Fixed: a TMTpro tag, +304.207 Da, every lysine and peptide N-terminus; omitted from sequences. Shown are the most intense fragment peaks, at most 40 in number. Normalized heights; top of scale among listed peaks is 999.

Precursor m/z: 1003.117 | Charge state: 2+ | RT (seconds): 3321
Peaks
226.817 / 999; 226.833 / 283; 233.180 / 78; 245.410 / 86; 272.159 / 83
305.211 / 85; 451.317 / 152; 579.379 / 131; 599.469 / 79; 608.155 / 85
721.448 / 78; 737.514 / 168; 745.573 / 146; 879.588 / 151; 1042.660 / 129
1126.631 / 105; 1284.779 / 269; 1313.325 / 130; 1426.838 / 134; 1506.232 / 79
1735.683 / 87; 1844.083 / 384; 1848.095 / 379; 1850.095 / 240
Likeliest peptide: KAAYLEAAQK
Reliability: confident, 99%
Other possibilities: none in contention
Modifications: only the fixed ones
Formula: C73[13C]21H156N16[15N]6O24
Theoretical neutral mass: 2004.2189 Da
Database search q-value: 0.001
Measured neutral mass: 2004.219 Da
Stretches of unproven order: L5-E6
Labelled peaks: 305.21 = intact tag, 451.32 = y1, 579.38 = y2, 721.45 = y4, 737.51 = b1, 879.59 = b3, 1042.66 = b4, 1126.63 = y7, 1284.78 = b6, 1426.84 = b8

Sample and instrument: Sample origin: Bdellovibrio bacteriovorus HD100. Sample conditions: strain: HD100 and K-12 MG1655; material: cell pellet; genotype: wild type; medium: Ca/HEPES buffer. Peptides were produced with trypsin as the protease. The instrument used was Orbitrap Fusion Lumos.